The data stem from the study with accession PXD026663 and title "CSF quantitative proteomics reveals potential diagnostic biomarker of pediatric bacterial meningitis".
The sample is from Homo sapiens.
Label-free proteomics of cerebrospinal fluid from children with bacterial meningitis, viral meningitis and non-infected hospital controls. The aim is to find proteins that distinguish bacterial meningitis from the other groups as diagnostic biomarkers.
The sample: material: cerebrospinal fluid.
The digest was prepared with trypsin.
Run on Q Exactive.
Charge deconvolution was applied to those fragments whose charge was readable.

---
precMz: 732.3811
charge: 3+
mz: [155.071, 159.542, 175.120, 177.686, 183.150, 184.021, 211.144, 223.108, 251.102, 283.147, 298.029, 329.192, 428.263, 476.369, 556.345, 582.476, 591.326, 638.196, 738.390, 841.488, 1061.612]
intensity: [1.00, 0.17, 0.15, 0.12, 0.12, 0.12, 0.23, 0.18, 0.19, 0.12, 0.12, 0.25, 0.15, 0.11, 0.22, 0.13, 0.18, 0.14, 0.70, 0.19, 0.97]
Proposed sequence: YSNFDVATHVPLIFYVPGR
Match confidence: fairly high
Other candidates: none found
Modifications: none | Formula: C105H151N25O27 | Calculated mass: 2194.1211 Da | Precursor error: +0.2 ppm | Intensity explained: 56% | Cleavages seen: 7 of 18 | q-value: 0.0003 | Organism: Homo sapiens | Order not fixed by the main ion series: Y1-S2, N3-V10, P11-I13, P17-G18
Fragment annotation: y9 1061.612, y6 738.390, y3 329.192, int. PL 211.144, b2 251.102, y5 591.326, a2 223.108, y4 428.263, y1 175.120, int. PL-28 183.150